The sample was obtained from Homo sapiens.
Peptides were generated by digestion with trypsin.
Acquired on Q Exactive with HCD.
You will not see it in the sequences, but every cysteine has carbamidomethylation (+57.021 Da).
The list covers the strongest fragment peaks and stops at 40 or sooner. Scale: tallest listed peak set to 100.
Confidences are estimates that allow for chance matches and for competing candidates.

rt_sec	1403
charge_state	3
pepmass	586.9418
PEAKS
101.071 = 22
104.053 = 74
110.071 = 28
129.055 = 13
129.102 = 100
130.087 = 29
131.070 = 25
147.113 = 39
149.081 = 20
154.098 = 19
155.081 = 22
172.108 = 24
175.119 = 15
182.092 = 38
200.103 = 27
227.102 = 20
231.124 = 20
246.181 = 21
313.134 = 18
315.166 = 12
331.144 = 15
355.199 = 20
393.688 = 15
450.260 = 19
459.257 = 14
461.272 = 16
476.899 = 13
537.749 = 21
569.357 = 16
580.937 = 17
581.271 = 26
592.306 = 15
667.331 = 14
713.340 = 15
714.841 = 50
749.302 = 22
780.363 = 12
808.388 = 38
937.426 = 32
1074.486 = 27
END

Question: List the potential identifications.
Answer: QAMPEKHESEMSQVK
Posterior probability: 99%

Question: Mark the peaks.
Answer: a1 at 101.071, immonium M at 104.053, immonium H at 110.071, y1-H2O at 129.102, y1-NH3 at 130.087, y1 at 147.113, a2 at 172.108, b2-H2O at 182.092, b2 at 200.103, internal PE at 227.102, y2 at 246.181, b3-H2O at 313.134, internal SQV at 315.166, b3 at 331.144, internal PEK at 355.199, y4 at 461.272, y12 3+ at 476.899, y9 2+ at 537.749, p-H2O 3+ at 580.937, p-NH3 3+ at 581.271, y12 2+ at 714.841, y13 2+ at 780.363, y7 at 808.388, y8 at 937.426, y9 at 1074.486